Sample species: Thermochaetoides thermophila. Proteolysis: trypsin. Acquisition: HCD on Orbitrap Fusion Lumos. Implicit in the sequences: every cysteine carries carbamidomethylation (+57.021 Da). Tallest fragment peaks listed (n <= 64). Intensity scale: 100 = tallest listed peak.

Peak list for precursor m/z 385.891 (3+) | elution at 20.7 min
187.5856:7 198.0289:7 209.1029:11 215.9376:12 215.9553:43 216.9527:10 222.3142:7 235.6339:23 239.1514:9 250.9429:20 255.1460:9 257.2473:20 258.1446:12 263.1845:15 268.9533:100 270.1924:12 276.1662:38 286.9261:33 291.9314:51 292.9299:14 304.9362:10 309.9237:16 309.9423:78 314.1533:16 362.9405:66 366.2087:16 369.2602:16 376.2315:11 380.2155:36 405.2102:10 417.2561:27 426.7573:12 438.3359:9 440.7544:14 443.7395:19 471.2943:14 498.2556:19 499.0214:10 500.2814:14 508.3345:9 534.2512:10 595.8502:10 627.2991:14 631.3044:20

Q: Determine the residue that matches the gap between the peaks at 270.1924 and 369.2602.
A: The spacing comes out at 99.0678. That corresponds to valine (V), residue mass 99.0684.

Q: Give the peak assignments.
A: 276.17 -> y2 +TR, 405.21 -> y3 +E, 534.25 -> y4 +E, 631.30 -> y5 +P, 443.74 -> y7²⁺ +VR, 500.28 -> y8²⁺ +L, 270.19 -> b2 +RL, 369.26 -> b3 +V, 263.18 -> b4²⁺ +R, 376.23 -> b6²⁺ +PE, 440.75 -> b7²⁺ +E, 508.33 -> b4-NH3, 380.22 -> precursor-NH3³⁺

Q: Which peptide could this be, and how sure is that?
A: RLVRPEETR
Confidence: 99%

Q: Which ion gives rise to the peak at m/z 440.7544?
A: m/z 440.7544 corresponds to b7²⁺, i.e. the first 7 residues (RLVRPEE), charge 2+.